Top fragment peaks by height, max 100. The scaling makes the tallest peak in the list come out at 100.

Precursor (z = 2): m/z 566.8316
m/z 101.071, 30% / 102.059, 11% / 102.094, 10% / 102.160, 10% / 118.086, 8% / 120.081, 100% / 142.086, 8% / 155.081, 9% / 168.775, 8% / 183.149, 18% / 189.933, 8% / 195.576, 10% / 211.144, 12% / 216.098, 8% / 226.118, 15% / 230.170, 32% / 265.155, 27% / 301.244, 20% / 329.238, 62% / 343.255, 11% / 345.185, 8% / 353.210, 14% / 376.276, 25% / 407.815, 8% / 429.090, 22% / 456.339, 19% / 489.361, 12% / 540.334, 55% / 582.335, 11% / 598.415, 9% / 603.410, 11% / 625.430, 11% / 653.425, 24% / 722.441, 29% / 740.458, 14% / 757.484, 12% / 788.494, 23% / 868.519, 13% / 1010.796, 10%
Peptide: [+229.1629]-VPNLSQFV, probability 99%
Formula: C50[13C]4H86N11[15N]O14
Calculated mass: 1131.6491 Da
Error: -0.4 ppm
Intensity explained: 56%
Bonds covered: 6 of 7
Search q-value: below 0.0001
Precursor neutral mass: 1131.649 Da
Residues whose order the peaks leave open: P2-N3
Interpreted peaks: 118.086 -> y1, 265.155 -> y2, 329.238 -> b1, 540.334 -> b3, 653.425 -> b4, 740.458 -> b5, 868.519 -> b6, 722.441 -> b5-H2O, 301.244 -> a1, 216.098 -> int. SQ, 101.071 -> imm Q, 120.081 -> imm F, 230.170 -> cleaved tag

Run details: The sample comes from Rattus norvegicus. Sample conditions: strain: INS-1E; material: cell lysate; medium: Krebs-Ringer bicarbonate HEPES buffer; multiplexed conditions: high glucose 16.7 mM and low glucose 2.5 mM at 5, 30 and 60 min. Enzymatic digestion was performed using trypsin. Acquisition instrument: LTQ Orbitrap Elite.